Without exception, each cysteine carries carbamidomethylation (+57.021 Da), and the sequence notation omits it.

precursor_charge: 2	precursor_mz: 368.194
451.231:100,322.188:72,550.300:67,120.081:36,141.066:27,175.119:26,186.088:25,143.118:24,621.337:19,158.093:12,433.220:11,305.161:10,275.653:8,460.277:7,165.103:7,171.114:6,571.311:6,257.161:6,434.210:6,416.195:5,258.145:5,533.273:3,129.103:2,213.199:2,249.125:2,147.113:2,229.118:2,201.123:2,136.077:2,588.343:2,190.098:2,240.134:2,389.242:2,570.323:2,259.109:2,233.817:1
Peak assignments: 451.23 is y3+, 322.19 is y2+, 550.30 is y4+, 120.08 is imm(F), 175.12 is y1+, 186.09 is b3+, 143.12 is internal-AV-CO, 621.34 is y5+, 158.09 is a3+, 433.22 is y3-H2O+, 305.16 is y2-NH3+, 275.65 is y4++, 171.11 is internal-AV, 533.27 is y4-NH3+, 229.12 is internal-VE, 201.12 is internal-VE-CO
Assignment: GGAVEFR (0.99)
Modified residues: none | Molecular formula: C32H50N10O10 | Calculated monoisotopic mass: 734.3711 Da | Intensity explained: 82% | Cleavages seen: 5 of 6 | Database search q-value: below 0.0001 | Species: Brucella abortus | Measured neutral mass: 734.373 Da | Stretches of unproven order: none

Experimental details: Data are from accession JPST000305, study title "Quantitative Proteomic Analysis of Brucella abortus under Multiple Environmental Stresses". In terms of species, the sample is from Brucella abortus. Conditions of this sample: strain: 104-M; material: cells. For digestion, trypsin was used. The instrument in this experiment was Q Exactive.